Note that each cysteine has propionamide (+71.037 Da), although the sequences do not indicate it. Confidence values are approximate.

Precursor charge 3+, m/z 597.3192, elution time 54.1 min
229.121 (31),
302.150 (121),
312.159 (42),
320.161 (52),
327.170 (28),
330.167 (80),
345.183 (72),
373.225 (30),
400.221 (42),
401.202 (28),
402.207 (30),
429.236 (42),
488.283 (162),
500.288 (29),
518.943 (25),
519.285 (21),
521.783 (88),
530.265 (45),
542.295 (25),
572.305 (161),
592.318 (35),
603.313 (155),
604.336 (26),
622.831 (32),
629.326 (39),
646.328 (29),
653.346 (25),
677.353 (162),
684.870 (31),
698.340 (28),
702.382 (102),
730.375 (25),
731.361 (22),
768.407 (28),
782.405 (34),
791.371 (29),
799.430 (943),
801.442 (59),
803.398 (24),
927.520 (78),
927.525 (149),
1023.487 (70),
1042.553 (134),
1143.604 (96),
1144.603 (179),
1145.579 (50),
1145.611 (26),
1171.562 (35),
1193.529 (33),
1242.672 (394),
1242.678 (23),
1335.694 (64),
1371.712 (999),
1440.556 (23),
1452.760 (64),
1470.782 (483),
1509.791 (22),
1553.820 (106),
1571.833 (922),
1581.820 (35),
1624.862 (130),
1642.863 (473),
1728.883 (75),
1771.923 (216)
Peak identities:
302.150 b_3-H2O
320.161 b_3
330.167 int(TVE)
400.221 y_7^2+
401.202 int(ATVE)
429.236 int(TVEV)
488.283 y_4
521.783 y_9^2+
530.265 b_5-H2O
572.305 y_10^2+
603.313 y_5
629.326 b_6-H2O
677.353 y_12-H2O^2+
702.382 y_6
730.375 b_7-H2O
782.405 y_7-NH3
799.430 y_7
927.525 y_8
1042.553 y_9
1143.604 y_10
1242.672 y_11
1371.712 y_12
1452.760 y_13-H2O
1470.782 y_13
1553.820 y_14-H2O
1571.833 y_14
1624.862 y_15-H2O
1642.863 y_15
Proposed peptide: FATVEVTDKPVDEALR (prob. 0.99)
Mods: none
Calculated monoisotopic mass: 1788.9258 Da
Precursor error: +5.6 ppm
Cleavages seen: 12 of 15
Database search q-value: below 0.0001
Protein's organism: Homo sapiens
Precursor neutral mass: 1788.936 Da
Order not fixed by the main ion series: E13-R16

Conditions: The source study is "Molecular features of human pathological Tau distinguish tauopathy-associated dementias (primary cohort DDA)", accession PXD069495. The biological material was derived from Homo sapiens. Conditions of this sample: material: cerebral cortex; clinical group: Alzheimer disease; extract: sarkosyl-insoluble fraction. Proteolysis was carried out with trypsin. Run on timsTOF Pro.